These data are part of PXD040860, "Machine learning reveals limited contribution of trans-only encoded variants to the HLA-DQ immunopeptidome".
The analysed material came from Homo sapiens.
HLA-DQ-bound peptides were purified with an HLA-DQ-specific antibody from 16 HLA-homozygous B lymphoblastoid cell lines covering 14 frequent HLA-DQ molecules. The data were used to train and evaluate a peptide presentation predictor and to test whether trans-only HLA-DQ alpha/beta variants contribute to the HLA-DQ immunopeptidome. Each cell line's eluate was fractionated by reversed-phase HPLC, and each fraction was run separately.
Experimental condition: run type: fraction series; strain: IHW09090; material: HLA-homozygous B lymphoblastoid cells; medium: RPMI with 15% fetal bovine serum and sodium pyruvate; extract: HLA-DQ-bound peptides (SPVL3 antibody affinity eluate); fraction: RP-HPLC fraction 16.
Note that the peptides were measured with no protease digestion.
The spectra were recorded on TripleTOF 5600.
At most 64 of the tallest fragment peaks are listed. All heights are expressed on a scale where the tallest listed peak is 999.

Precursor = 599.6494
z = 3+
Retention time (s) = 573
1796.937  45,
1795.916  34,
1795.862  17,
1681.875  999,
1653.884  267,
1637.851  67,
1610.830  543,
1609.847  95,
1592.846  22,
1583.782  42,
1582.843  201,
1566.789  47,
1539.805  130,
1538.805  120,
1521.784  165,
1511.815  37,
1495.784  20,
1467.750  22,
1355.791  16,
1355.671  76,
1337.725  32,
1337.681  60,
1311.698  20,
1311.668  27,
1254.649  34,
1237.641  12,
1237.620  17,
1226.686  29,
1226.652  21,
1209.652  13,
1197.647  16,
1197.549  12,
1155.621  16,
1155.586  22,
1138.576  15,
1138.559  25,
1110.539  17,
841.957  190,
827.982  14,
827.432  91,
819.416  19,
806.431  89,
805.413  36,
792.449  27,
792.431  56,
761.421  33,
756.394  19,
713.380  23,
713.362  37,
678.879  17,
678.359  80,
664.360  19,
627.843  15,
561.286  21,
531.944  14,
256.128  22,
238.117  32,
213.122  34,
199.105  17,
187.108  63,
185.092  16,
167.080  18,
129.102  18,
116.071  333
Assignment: TPARASEARSQVTPSAAP [good, 90%]
Mods: none
Calculated monoisotopic mass: 1795.9177 Da
Backbone bonds with an ion: 8 of 17
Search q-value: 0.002
Source protein: Low-density lipoprotein receptor-related protein 10 (LRP10, Q7Z4F1)
Location: 571-588
Taxon: Homo sapiens
Precursor neutral mass: 1795.926 Da
Residues the ladder does not order: T1-P2, A3-E7, A8-Q11, P14-S15
Peak labels: {"y1": 116.071, "internal PS": 185.092, "y2": 187.108, "b2": 199.105, "internal PSA-H2O": 238.117, "internal PSA": 256.128, "b12 2+": 627.843, "b13 2+": 678.359, "b7": 713.362, "b11-NH3": 1138.559, "b11": 1155.586, "b12-NH3": 1237.620, "b12": 1254.649, "b13-H2O": 1337.681, "b15-H2O": 1521.784, "b15": 1539.805, "a16": 1582.843, "b16": 1610.830, "b17": 1681.875, "p": 1796.937}